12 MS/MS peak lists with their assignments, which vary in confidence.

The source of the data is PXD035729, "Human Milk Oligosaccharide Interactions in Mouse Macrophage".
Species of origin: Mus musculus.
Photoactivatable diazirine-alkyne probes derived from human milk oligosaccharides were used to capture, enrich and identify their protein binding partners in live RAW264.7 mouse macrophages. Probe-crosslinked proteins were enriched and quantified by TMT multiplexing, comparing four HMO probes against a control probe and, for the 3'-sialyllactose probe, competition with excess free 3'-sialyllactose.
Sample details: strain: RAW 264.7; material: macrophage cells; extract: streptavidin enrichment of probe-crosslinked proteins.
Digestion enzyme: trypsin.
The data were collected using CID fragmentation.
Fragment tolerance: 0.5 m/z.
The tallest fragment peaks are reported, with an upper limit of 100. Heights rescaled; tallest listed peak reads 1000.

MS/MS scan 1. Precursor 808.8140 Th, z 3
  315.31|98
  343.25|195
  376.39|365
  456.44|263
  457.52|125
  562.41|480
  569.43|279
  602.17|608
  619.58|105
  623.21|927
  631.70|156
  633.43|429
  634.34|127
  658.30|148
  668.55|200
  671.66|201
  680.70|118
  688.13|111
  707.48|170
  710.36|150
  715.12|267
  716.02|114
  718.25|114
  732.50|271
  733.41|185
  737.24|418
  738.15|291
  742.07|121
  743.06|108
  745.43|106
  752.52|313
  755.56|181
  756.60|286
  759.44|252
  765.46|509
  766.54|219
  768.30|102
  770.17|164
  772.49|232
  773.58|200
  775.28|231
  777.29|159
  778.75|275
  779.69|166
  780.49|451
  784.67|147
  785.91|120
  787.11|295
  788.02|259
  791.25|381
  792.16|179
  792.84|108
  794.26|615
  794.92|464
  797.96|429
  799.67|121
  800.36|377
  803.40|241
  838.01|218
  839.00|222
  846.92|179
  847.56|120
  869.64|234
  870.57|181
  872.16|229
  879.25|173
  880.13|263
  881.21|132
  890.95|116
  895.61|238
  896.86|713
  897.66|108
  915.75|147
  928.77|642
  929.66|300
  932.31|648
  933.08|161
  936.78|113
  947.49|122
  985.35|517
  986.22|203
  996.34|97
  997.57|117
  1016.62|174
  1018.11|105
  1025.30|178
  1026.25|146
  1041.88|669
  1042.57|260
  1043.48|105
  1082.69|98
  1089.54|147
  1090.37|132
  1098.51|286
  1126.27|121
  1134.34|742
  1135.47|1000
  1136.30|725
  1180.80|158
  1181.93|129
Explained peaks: -
Call: unassigned

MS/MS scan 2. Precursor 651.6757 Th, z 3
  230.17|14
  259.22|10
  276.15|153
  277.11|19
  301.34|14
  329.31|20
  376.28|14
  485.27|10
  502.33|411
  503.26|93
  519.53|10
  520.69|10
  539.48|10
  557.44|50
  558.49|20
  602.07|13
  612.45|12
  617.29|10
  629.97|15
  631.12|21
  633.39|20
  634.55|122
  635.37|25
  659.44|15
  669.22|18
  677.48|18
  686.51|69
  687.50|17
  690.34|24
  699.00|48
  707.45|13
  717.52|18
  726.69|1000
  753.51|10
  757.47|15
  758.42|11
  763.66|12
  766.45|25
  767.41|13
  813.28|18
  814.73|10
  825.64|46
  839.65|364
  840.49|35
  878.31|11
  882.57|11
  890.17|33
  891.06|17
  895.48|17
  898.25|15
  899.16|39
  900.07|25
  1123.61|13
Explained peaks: b11++ (726.69) | y4 (502.33) | b13++ (839.65) | y2 (276.15) | y11++ (634.55) | y4 isotope (503.26) | b4 (686.51) | b3 (557.44) | y12++ (699.00) | b14++ (890.17) | b3 isotope (558.49) | b4 isotope (687.50)
Call: [+229.1629]-VVEEAPSIFLDPETR and a sodium ion in place of a proton (+21.982 Da), position not fixed by the fragments - good

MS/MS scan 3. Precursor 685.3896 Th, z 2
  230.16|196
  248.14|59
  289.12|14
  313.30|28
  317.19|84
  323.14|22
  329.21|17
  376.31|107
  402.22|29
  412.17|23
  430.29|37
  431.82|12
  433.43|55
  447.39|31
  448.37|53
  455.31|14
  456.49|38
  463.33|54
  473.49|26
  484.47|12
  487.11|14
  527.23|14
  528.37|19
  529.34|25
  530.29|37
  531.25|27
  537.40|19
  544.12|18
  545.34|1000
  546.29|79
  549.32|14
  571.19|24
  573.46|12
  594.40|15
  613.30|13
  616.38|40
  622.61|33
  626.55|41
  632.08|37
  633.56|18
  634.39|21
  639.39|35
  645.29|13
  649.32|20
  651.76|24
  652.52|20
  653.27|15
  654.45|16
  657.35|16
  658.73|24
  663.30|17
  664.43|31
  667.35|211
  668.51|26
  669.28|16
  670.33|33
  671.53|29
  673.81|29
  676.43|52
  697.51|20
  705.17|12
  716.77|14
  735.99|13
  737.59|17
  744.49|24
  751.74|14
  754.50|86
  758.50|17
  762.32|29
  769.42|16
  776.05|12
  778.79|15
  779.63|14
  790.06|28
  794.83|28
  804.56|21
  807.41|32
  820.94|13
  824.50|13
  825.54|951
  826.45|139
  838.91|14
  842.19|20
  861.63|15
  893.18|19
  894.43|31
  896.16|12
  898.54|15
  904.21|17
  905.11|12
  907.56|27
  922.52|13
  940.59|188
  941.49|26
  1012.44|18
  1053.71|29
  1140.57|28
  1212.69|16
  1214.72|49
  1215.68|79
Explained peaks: b3 (545.34) | y6 (825.54) | y7 (940.59) | y6 isotope (826.45) | y1 (376.31) | y5 (754.50) | b1 (317.19) | b3 isotope (546.29) | y2 (463.33) | precursor-H2O++ (676.43) | b4 (616.38) | b2 (430.29) | y6-H2O (807.41) | a2 (402.22) | y8 (1053.71) | b7 (907.56) | y7 isotope (941.49) | b6 (744.49) | y4 (697.51)
Call: [+229.1629]-SLN[+0.9840]AGAYSK[+229.1629] - firm
Chemical formula: C55[13C]8H102N12[15N]2O19
Error: -0.6 ppm

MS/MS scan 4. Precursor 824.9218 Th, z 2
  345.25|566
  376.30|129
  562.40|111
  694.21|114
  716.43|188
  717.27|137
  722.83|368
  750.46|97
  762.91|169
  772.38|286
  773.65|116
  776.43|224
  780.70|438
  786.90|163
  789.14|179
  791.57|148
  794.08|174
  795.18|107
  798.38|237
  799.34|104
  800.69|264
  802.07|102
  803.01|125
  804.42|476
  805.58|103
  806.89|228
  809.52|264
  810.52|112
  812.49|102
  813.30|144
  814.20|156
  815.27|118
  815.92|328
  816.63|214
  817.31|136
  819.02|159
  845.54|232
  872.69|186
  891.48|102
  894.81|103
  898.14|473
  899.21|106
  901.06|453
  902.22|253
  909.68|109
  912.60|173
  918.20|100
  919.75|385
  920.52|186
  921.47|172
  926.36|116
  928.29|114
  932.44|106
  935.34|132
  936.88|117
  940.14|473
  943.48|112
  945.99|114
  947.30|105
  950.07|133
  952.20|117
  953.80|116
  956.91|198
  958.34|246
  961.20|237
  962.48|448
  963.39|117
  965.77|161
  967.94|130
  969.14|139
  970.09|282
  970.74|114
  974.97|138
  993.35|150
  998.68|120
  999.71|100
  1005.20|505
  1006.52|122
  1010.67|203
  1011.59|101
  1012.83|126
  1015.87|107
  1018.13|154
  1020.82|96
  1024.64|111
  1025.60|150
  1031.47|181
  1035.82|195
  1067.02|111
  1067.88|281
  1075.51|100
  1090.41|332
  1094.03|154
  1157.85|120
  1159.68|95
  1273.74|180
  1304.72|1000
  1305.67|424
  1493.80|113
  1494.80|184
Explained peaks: y9 (1304.72) | b1 (345.25) | b5 (804.42) | y9 isotope (1305.67) | precursor-H2O++ (815.92) | y5 (845.54) | y7 (1031.47) | y1 (376.30) | y3 (562.40) | b5 isotope (805.58)
Call: [+229.1629]-N[+0.9840]SWGEPWGEK[+229.1629] - firm
Chemical formula: C70[13C]8H111N15[15N]2O22
Error: -0.5 ppm

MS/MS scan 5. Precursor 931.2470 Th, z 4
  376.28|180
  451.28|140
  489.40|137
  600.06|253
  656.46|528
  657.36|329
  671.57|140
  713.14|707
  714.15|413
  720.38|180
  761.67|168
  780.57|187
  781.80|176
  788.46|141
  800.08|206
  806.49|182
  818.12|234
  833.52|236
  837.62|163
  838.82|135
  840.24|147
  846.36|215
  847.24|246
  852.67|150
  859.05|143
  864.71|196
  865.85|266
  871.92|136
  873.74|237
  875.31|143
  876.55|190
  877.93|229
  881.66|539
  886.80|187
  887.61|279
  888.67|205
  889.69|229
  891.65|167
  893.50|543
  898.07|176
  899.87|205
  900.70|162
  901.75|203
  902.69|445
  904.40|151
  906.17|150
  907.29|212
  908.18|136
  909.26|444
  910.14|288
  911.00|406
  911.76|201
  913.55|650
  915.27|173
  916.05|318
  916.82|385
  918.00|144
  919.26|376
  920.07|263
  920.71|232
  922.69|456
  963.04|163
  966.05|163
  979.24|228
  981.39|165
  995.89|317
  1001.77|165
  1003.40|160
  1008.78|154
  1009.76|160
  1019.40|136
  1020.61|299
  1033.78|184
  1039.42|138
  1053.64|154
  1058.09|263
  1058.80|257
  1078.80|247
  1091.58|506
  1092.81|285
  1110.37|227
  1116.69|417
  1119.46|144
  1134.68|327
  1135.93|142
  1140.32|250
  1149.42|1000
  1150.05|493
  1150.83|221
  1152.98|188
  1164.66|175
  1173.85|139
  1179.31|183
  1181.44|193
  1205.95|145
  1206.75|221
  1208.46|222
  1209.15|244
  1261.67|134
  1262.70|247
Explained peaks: y21++ (1149.42) | b18++ (1058.09) | y7 (833.52) | y6 (720.38) | y22++ (1205.95) | y3 (451.28) | y9 (1019.40)
Call: [+229.1629]-SEEVALVQLLLPTGSAYNC[+57.0215]VSQLGELGLVEFR selected as M+1 - speculative; alternatively [+229.1629]-SEEVALVQLLLPTGSAYNC[+57.0215]VSQ[+0.9840]LGELGLVEFR - speculative; alternatively [+229.1629]-SEEVALVQLLLPTGSAYN[+0.9840]C[+57.0215]VSQLGELGLVEFR - speculative

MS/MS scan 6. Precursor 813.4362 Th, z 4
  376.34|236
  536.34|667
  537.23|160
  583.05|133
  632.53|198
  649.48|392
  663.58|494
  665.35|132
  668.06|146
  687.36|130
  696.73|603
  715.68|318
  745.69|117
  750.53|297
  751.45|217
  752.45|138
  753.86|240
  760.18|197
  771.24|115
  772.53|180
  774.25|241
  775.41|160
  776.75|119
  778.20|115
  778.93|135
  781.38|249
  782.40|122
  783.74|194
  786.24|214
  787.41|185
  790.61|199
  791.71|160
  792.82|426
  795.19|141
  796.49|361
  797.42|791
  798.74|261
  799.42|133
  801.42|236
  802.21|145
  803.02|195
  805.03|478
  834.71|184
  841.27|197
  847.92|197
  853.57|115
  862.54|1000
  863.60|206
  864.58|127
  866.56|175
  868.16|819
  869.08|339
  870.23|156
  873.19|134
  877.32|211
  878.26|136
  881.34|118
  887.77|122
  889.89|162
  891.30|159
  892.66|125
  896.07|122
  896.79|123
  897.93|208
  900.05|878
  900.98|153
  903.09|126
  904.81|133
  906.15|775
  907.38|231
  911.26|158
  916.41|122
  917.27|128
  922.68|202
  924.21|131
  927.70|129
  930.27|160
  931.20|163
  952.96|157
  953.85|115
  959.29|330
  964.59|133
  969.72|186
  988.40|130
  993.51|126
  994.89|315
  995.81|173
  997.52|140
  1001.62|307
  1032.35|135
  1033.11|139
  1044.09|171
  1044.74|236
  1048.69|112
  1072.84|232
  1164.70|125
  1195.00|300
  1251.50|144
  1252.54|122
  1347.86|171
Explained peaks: b18+++ (868.16) | b19+++ (906.15) | y2 (536.34) | b13+++ or y10++ (696.73) | b12+++ (663.58) | y3 (649.48) | b20+++ (959.29) | b14+++ (715.68) | b12++ (994.89) | b16++ (1195.00) | y4 (750.53) | y1 (376.34) | b14++ (1072.84) | b13++ (1044.09) | b11++ (930.27) | y2 isotope (537.23) | b17++ (1251.50) | y8++ or b10+++ (583.05) | y8 (1164.70)
Call: [+229.1629]-K[+229.1629]AYWQVHMDQLEVGN[+0.9840]ELTLC[+57.0215]K[+229.1629] - fair

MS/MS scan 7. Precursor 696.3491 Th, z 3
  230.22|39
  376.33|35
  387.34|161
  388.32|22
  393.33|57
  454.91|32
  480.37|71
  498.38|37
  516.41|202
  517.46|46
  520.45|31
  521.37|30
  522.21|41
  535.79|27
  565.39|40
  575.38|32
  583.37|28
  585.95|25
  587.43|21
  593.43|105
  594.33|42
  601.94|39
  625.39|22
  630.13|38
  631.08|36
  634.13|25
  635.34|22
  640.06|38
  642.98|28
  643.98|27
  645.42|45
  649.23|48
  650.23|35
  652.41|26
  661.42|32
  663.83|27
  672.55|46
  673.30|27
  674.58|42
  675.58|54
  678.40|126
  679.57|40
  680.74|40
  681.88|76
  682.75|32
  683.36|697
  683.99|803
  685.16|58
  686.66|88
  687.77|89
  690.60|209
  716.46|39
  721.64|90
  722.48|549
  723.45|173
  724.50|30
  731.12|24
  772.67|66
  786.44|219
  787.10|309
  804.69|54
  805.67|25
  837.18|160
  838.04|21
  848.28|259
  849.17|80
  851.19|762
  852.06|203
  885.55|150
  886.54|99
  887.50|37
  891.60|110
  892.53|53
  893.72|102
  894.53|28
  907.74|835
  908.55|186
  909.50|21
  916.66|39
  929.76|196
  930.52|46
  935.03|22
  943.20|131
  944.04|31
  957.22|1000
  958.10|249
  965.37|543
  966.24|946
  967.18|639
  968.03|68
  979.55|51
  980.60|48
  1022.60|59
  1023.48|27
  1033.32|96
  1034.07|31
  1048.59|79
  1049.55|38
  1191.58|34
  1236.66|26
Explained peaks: -
Call: unidentified

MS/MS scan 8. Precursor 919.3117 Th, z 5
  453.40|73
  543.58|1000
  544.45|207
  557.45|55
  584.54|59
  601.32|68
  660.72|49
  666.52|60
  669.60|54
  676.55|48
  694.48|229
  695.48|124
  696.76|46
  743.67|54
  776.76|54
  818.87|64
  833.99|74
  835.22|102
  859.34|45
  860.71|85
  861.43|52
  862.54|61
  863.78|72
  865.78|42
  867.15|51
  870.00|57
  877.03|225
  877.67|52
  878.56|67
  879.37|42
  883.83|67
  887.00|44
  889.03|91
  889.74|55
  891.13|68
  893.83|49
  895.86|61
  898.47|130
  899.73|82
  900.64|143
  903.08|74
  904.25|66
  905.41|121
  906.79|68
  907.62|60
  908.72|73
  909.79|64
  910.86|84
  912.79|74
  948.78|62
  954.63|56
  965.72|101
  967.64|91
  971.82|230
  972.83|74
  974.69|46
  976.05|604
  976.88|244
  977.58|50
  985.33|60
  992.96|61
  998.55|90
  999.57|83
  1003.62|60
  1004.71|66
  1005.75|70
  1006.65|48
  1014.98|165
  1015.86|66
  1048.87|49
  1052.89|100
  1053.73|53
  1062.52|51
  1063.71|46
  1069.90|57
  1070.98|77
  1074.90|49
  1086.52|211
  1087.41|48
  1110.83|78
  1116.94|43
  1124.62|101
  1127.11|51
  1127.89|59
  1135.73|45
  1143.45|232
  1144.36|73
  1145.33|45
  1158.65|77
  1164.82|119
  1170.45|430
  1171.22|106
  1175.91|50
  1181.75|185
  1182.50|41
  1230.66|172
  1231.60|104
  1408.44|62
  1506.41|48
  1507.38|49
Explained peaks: y10++ (543.58) | y20++ (1170.45) | b4 (694.48) | y11-H2O (1181.75) | b4 isotope (695.48) | b6 (905.41) | y16++ (835.22) | y9 (998.55) | y23+++ (899.73) | b3 (557.45) | b23++ (1506.41)
Call: [+229.1629]-IITHPNFN[+0.9840]GNTLDNDIMLIK[+229.1629]LSSPATLNSRVATVSLPR - tentative; alternatively [+229.1629]-IITHPNFNGNTLDN[+0.9840]DIMLIK[+229.1629]LSSPATLNSRVATVSLPR - speculative; alternatively [+229.1629]-IITHPNFNGN[+0.9840]TLDNDIMLIK[+229.1629]LSSPATLNSRVATVSLPR - speculative; alternatively [+229.1629]-IITHPN[+0.9840]FNGNTLDNDIMLIK[+229.1629]LSSPATLNSRVATVSLPR - speculative

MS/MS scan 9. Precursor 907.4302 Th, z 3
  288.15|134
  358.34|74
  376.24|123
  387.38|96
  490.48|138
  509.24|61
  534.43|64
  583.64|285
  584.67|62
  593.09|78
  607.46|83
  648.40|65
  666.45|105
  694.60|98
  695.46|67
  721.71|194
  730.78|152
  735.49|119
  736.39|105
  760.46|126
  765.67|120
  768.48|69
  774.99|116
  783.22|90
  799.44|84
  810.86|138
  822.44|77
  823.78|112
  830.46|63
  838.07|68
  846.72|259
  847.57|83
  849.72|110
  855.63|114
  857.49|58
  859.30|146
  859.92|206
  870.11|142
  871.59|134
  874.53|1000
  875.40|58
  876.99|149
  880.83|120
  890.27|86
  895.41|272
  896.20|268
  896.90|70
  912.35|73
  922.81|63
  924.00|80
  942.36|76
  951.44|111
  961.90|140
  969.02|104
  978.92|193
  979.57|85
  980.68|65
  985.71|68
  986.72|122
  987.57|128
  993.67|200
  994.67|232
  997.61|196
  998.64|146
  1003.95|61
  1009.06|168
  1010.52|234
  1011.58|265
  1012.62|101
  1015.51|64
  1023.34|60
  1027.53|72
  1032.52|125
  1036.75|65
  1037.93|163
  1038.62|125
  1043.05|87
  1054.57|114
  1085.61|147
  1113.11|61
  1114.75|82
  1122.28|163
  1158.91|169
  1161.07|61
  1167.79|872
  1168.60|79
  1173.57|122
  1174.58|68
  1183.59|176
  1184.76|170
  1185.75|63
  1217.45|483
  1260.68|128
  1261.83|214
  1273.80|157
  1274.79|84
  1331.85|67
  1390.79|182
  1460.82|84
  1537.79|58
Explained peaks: y7 (895.41) | y8 (1010.52) | b9 (997.61) | b10 (1183.59) | b9 isotope (998.64) | y2 (288.15) | y10 (1260.68) | y9 (1173.57) | y6 (735.49) | b14++ (855.63) | y3 (387.38) | b9-H2O (979.57) | b2 (358.34) | y14++ (912.35) | b17-H2O++ (1027.53) | b7 (768.48) | y9 isotope (1174.58) | y5 (648.40) | b9-H2O isotope (980.68) | b17++ (1036.75) | y4 (534.43)
Call: [+229.1629]-AGPGQGAQTWFESYDC[+57.0215]SNFVLR selected as M+1 - tentative; alternatively [+229.1629]-AGPGQGAQ[+0.9840]TWFESYDC[+57.0215]SNFVLR - speculative

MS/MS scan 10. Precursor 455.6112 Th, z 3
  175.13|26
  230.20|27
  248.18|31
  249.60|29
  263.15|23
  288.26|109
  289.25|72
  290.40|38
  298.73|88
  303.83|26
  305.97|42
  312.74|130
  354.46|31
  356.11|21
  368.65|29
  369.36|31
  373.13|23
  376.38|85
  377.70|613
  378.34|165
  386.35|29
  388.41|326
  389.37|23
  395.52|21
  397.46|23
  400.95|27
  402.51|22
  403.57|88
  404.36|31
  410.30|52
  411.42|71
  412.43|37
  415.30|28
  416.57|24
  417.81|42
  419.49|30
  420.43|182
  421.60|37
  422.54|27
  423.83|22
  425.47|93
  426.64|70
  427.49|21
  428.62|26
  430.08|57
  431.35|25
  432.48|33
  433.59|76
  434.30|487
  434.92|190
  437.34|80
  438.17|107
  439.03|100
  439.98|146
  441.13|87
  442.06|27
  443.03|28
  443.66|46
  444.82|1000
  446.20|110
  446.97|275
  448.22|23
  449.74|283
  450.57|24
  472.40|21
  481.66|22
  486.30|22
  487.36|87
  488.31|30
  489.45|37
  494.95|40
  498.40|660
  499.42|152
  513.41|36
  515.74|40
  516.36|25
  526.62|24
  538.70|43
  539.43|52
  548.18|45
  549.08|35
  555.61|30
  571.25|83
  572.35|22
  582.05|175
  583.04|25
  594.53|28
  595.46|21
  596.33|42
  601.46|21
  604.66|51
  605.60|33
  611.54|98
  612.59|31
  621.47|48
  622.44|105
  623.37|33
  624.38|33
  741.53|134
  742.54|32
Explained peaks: -
Call: no confident match

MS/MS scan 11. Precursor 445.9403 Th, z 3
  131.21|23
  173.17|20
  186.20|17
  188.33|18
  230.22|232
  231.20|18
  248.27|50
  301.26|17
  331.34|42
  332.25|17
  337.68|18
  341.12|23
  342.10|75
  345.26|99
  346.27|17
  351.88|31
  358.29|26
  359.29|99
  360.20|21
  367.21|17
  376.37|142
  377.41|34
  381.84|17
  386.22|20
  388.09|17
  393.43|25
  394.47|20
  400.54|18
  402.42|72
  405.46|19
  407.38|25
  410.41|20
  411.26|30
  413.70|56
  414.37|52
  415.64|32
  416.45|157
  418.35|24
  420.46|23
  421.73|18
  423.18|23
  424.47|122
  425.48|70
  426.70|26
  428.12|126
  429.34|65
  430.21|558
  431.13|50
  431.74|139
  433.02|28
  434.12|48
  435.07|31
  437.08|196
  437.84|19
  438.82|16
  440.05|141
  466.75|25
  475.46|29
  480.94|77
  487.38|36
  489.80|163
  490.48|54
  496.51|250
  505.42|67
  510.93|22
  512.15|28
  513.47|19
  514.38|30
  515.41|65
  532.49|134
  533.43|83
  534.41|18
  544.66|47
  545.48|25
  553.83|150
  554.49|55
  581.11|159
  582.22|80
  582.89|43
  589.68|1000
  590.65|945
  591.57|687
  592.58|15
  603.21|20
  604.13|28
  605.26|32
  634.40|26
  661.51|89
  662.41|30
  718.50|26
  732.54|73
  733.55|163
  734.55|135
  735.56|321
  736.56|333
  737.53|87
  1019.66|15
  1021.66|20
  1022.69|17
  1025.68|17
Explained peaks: y6++ (489.80) | b4 (733.55) | y5++ (416.45) | y1 (376.37) | precursor-H2O+++ (440.05) | b5++ (424.47) | y4 (732.54) | b2 (505.42) | b2-H2O (487.38) | y1 isotope (377.41)
Call: K[+229.1629]M[+15.9949]VENIK[+229.1629] - speculative; alternatively [+229.1629]-KM[+15.9949]VENIK[+229.1629] - speculative

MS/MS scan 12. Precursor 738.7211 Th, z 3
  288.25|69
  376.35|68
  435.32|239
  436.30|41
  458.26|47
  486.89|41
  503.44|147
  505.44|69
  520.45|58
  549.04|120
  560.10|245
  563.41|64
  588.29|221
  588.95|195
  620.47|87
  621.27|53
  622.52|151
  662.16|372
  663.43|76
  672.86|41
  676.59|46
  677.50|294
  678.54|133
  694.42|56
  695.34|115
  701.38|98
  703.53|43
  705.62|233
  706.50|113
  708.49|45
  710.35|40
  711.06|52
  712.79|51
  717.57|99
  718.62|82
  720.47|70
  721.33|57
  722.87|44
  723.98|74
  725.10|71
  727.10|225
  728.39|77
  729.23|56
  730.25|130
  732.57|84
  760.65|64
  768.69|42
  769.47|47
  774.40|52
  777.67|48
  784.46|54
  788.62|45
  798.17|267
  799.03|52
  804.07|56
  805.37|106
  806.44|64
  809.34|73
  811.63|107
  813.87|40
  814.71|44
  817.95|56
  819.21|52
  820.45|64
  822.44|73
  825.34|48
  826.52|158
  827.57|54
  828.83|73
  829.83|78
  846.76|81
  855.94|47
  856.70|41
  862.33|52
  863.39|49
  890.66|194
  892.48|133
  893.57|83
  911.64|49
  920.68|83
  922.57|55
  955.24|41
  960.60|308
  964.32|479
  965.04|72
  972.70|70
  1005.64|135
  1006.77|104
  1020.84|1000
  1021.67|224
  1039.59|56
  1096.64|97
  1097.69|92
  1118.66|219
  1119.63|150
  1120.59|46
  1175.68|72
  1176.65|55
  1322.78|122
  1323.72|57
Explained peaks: b17++ (1020.84) | b16++ (964.32) | b10++ (662.16) | y6 (677.50) | b13++ (798.17) | y3 (435.32) | b11++ (705.62) | b9++ (588.29) | b8 (1118.66) | b15++ (890.66) | b14++ (826.52) | b8 isotope (1119.63) | b7++ (503.44) | b7 (1005.64) | y8 (892.48) | y6 isotope (678.54) | b10 (1322.78) | y10++ (549.04) | y7 (805.37) | b7 isotope (1006.77) | y10 (1096.64) | y5 (620.47) | y8 isotope (893.57) | b9 (1175.68) | y2 (288.25) | b5 (820.45) | y7 isotope (806.44) | y4 (563.41) | y9++ (520.45) | b10 isotope (1323.72) | y9 (1039.59) | b9 isotope (1176.65) | b12++ (769.47) | y3 isotope (436.30)
Call: [+229.1629]-LQQ[+0.9840]GYNAIGFSQGGQFLR - speculative; alternatively [+229.1629]-LQ[+0.9840]QGYNAIGFSQGGQFLR - speculative; alternatively [+229.1629]-LQQGYN[+0.9840]AIGFSQGGQFLR - speculative